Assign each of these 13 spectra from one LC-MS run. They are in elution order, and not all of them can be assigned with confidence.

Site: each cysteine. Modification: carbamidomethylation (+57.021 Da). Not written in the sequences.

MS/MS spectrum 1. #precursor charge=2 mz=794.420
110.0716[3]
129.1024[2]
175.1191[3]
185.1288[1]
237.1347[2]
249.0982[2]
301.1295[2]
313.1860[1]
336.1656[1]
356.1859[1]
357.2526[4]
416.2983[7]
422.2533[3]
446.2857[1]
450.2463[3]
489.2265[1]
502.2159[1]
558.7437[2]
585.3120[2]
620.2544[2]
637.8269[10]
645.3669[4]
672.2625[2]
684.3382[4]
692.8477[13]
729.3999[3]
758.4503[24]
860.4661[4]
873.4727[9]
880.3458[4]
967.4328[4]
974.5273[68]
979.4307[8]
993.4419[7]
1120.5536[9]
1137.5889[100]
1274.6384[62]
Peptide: ALQHYTDLNDIKR isolated at M+1, probability 99%
Peak identities:
175.1191 → y1 +R
416.2983 → y3 +IK
645.3669 → y5 +ND
758.4503 → y6 +L
873.4727 → y7 +D
974.5273 → y8 +T
1137.5889 → y9 +Y
1274.6384 → y10 +H
637.8269 → y10++
185.1288 → b2 +AL
313.1860 → b3 +Q
450.2463 → b4 +H
1120.5536 → y9-NH3
692.8477 → y11-H2O++
422.2533 → a4
301.1295 → int HY
110.0716 → imm(H)

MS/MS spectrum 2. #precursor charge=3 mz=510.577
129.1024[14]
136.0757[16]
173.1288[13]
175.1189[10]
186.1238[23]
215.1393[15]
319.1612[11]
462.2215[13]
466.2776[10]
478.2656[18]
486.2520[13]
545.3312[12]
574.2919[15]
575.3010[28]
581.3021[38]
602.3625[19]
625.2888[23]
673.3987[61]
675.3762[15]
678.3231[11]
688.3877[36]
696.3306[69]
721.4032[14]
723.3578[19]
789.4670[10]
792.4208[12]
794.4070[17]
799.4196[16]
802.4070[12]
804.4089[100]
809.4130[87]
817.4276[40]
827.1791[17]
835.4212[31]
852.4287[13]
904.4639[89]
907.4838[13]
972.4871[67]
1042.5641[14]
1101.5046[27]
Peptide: LEADEYLN(deam)DRYK, probability 99%
Peak identities:
466.2776 → y3 +RYK
581.3021 → y4 +D
696.3306 → y5 +N(deam)
809.4130 → y6 +L
972.4871 → y7 +Y
1101.5046 → y8 +E
129.1024 → y1-H2O
678.3231 → y5-H2O
215.1393 → a2
136.0757 → imm(Y)

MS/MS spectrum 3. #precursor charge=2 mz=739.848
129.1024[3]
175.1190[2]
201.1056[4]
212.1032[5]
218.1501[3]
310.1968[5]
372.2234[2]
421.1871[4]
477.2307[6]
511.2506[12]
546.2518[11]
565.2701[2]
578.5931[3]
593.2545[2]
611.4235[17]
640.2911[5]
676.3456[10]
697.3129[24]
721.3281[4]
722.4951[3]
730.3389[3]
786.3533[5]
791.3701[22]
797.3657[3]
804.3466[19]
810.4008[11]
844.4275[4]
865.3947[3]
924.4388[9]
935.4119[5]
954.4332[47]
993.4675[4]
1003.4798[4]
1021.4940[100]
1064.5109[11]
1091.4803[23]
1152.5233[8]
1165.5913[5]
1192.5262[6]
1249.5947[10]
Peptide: GTAPMPNIGYGSN(deam)AK, probability 90%
Peak identities:
218.1501 → y2 +AK
477.2307 → y5 +GSN(deam)
640.2911 → y6 +Y
697.3129 → y7 +G
810.4008 → y8 +I
924.4388 → y9 +N
1021.4940 → y10 +P
511.2506 → y10++
1152.5233 → y11 +M
1249.5947 → y12 +P
129.1024 → y1-H2O
1003.4798 → y10-H2O
212.1032 → b3-H2O

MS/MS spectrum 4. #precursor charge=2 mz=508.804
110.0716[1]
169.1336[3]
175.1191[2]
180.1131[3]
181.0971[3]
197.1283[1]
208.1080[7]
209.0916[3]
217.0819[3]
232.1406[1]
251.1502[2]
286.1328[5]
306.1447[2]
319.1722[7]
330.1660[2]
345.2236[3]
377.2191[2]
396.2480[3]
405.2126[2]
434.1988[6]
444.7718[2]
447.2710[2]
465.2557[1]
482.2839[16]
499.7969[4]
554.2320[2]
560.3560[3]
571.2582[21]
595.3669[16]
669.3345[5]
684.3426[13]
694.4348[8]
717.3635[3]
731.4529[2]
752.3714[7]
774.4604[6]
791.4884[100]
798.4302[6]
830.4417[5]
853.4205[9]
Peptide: QPPVIHLGR, probability 99%
Peak identities:
175.1191 → y1 +R
232.1406 → y2 +G
345.2236 → y3 +L
482.2839 → y4 +H
595.3669 → y5 +I
694.4348 → y6 +V
791.4884 → y7 +P
396.2480 → y7++
444.7718 → y8++ +P
465.2557 → y4-NH3
774.4604 → y7-NH3
208.1080 → b2-H2O
209.0916 → b2-NH3
306.1447 → b3-NH3
405.2126 → b4-NH3
499.7969 → precursor-H2O++
169.1336 → int PV-CO
197.1283 → int PV
251.1502 → int IH
447.2710 → int PVIH
560.3560 → int PVIHL
110.0716 → imm(H)

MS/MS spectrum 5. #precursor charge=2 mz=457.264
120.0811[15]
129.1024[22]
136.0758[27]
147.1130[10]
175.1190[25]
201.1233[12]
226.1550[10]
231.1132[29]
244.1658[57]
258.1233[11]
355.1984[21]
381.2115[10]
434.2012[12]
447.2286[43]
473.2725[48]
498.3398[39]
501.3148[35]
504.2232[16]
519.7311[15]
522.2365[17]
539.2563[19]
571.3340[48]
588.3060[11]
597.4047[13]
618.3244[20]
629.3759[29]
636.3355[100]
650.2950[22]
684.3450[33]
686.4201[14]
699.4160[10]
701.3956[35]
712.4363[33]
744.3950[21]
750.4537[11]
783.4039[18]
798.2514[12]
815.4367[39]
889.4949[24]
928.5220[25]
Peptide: AEDVPLLR isolated at M+1, probability 85%
Peak identities:
175.1190 → y1 +R
498.3398 → y4 +PLL
597.4047 → y5 +V
712.4363 → y6 +D

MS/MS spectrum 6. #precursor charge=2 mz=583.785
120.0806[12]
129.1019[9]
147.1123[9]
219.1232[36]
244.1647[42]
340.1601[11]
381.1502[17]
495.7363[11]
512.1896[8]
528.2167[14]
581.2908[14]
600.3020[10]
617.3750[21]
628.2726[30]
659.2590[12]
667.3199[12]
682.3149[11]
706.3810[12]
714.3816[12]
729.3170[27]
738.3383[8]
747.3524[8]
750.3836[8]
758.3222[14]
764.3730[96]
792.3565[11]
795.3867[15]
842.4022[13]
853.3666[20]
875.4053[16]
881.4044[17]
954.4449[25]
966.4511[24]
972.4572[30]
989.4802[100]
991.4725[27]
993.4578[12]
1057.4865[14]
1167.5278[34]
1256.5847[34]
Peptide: VTLDDLYN(deam)GR, probability 50%
Peak identities:
738.3383 → y6
853.3666 → y7 +D
966.4511 → y8 +L

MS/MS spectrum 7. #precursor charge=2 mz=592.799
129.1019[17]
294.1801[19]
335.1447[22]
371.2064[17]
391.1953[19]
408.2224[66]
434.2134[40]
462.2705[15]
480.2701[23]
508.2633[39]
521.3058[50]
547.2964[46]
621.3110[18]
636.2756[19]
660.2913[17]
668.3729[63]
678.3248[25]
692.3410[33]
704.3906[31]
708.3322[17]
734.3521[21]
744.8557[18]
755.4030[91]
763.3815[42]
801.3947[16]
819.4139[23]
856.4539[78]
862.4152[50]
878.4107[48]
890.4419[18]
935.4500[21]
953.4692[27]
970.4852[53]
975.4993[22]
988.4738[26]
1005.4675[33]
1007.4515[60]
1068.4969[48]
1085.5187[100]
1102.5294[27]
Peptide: VN(deam)NTSFINFK, probability 98%
Peak identities:
294.1801 → y2 +FK
408.2224 → y3 +N
521.3058 → y4 +I
668.3729 → y5 +F
755.4030 → y6 +S
856.4539 → y7 +T
970.4852 → y8 +N
1085.5187 → y9 +N(deam)
129.1019 → y1-H2O
391.1953 → y3-NH3
953.4692 → y8-NH3
1068.4969 → y9-NH3

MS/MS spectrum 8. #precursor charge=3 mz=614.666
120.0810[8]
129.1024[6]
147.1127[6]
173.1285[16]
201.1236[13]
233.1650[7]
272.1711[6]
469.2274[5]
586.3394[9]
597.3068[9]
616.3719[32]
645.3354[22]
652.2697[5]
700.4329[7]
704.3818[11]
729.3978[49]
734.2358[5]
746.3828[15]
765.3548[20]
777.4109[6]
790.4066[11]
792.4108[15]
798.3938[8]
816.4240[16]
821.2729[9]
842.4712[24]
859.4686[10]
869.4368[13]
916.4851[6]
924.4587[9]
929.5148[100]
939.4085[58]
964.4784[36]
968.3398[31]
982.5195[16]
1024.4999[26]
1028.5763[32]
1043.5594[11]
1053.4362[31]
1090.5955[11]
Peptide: KIDSPAGEALLTPFEPR isolated at M+1, probability 90%
Peak identities:
272.1711 → y2 +PR
645.3354 → y5 +PFE
746.3828 → y6 +T
859.4686 → y7 +L
798.3938 → b8
869.4368 → b9 +A
982.5195 → b10 +L
120.0810 → imm(F)

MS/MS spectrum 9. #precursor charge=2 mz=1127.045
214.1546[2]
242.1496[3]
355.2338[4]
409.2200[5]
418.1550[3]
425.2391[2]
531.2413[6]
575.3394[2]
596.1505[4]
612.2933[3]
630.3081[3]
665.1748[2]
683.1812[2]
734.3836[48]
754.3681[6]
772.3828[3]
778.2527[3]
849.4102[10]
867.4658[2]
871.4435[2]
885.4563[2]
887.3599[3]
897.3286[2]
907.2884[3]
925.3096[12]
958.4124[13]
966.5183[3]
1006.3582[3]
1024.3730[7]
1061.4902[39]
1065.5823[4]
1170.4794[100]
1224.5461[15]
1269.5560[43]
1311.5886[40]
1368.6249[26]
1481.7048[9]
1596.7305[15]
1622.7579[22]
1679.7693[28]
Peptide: LSIEQ(deam)GPTLSYPDDPIDAYR isolated at M+2, probability 75% or LSIEQGPTLSYPDDPIDAYR isolated at M+3, probability 10%
Peak identities (top candidate):
409.2200 → y3 +AYR
734.3836 → y6 +PID
849.4102 → y7 +D
1061.4902 → y9 +PD
1224.5461 → y10 +Y
1311.5886 → y11 +S
1622.7579 → y14 +PTL
425.2391 → b4-H2O
612.2933 → b6-NH3
1596.7305 → b15-H2O

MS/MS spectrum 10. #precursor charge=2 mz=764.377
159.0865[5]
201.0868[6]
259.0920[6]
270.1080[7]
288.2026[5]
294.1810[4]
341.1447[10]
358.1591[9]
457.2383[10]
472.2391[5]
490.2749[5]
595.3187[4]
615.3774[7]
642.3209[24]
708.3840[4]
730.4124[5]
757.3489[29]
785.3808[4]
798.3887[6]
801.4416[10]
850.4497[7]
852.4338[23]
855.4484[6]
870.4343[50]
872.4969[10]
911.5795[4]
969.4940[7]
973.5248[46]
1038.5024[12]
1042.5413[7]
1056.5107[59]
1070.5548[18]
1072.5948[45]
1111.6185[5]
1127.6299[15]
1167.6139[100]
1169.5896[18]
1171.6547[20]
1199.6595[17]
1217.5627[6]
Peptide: AESALWLN(deam)GQYFK, probability 99%
Peak identities:
294.1810 → y2 +FK
457.2383 → y3 +Y
642.3209 → y5 +GQ
757.3489 → y6 +N(deam)
870.4343 → y7 +L
1056.5107 → y8 +W
1169.5896 → y9 +L
201.0868 → b2 +AE
472.2391 → b5 +SAL
270.1080 → b3-H2O
341.1447 → b4-H2O

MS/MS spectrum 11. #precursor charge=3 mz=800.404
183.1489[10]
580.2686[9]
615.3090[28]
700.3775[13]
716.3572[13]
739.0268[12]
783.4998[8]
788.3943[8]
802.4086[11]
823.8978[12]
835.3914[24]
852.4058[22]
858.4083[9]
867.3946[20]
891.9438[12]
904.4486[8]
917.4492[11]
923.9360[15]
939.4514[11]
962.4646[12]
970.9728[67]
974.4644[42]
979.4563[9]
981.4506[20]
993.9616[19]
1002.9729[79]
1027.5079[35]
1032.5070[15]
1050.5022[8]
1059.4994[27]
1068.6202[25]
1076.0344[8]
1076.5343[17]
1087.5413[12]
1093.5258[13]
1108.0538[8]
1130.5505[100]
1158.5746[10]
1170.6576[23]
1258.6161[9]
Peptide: ALPLGTLSASETAALENM(ox)TTELK + a sodium ion in place of a proton (+21.982 Da) (site open), probability 40%
Peak identities:
852.4058 → y7
981.4506 → y8 +E
867.3946 → y16++
923.9360 → y17++ +L
974.4644 → y18++ +T
1002.9729 → y19++ +G
1059.4994 → y20++ +L
1108.0538 → y21++ +P
739.0268 → y21+++
835.3914 → y7-NH3
917.4492 → y8-CH4SO
1076.5343 → y9-H2O
858.4083 → y16-H2O++
970.9728 → y19-CH4SO++
993.9616 → y19-H2O++
1027.5079 → y20-CH4SO++
1050.5022 → y20-H2O++
1076.0344 → y21-CH4SO++

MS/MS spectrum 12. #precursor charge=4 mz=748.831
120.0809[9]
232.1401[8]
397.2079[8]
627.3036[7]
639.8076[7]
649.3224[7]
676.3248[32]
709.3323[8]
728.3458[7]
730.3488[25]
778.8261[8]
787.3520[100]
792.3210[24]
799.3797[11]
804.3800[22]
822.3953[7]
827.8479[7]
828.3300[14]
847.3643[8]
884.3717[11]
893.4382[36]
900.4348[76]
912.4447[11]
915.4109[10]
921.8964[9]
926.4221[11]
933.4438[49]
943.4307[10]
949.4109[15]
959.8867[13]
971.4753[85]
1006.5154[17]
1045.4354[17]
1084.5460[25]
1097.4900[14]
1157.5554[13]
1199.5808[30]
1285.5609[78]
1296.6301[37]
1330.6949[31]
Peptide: GFGHIDFETAEAAQAALEYEQSELDGR with a calcium ion in place of two protons (+37.947 Da) (unlocalised), probability 40%
Peak identities:
232.1401 → y2 +GR
676.3248 → y6
804.3800 → y7 +Q
933.4438 → y8 +E
1045.4354 → y19++
792.3210 → b15++
827.8479 → b16++ +A
884.3717 → b17++ +L
787.3520 → y7-NH3
915.4109 → y8-H2O
120.0809 → imm(F)

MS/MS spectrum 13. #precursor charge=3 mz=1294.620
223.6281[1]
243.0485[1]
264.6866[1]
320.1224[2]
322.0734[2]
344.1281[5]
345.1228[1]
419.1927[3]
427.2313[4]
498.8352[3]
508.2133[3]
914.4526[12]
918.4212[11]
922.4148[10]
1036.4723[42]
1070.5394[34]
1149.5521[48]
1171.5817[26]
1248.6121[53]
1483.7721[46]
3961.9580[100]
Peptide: LQEEHDLGNIVGFDVTTGEPMDPTITGVYDNYIVK isolated at M+2, probability 60%
Peak identities:
914.4526 → y7
1070.5394 → y9 +GV
1171.5817 → y10 +T
922.4148 → b8
1036.4723 → b9 +N
1149.5521 → b10 +I
1248.6121 → b11 +V
320.1224 → int GFD

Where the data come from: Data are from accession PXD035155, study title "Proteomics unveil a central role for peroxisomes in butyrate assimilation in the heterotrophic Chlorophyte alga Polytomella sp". Species of origin: Polytomella sp. SAG 198.80. Sample details: strain: SAG 198.80; material: cells; medium: HBP medium with butyrate (1 gC/L); time: exponential growth phase. Protease for the digest: trypsin. Which instrument? Q Exactive HF.